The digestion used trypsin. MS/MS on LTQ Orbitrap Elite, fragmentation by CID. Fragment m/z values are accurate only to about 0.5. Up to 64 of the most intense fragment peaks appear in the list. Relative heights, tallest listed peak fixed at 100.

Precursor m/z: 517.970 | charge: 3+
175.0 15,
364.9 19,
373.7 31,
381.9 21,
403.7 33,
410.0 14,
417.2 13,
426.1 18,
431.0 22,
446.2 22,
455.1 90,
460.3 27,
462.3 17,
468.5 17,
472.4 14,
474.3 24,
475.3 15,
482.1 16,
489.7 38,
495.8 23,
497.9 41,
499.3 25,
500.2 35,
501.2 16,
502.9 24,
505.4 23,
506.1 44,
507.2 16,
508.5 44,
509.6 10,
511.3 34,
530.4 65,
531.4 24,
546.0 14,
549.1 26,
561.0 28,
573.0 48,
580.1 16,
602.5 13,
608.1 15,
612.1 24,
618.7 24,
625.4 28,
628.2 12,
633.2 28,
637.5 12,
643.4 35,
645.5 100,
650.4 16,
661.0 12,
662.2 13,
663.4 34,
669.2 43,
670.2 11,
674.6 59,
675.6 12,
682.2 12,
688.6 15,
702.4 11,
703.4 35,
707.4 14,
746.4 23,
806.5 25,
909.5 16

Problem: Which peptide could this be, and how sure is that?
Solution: EHVPVAIYLVNGIK
Est. probability: 0.99
Other contenders: none

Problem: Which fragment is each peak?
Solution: {"364.9": "b7-18^2", "373.7": "b7^2", "403.7": "y7^2", "455.1": "b8^2", "460.3": "y8^2", "495.8": "y9^2", "530.4": "y5", "531.4": "y5 isotope", "618.7": "b11^2", "625.4": "y6-18", "633.2": "b6", "643.4": "y6", "703.4": "b13^2", "746.4": "b7", "806.5": "y7", "909.5": "b8"}

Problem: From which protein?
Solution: RNA-binding protein Hfq (hfq, A0A1E7YTU3), residues 21 to 34.

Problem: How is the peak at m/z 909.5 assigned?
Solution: m/z 909.5 = b8; the first 8 residues (EHVPVAIY), charge 1+.

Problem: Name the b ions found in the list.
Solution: b6, b7, b8, b11 and b13.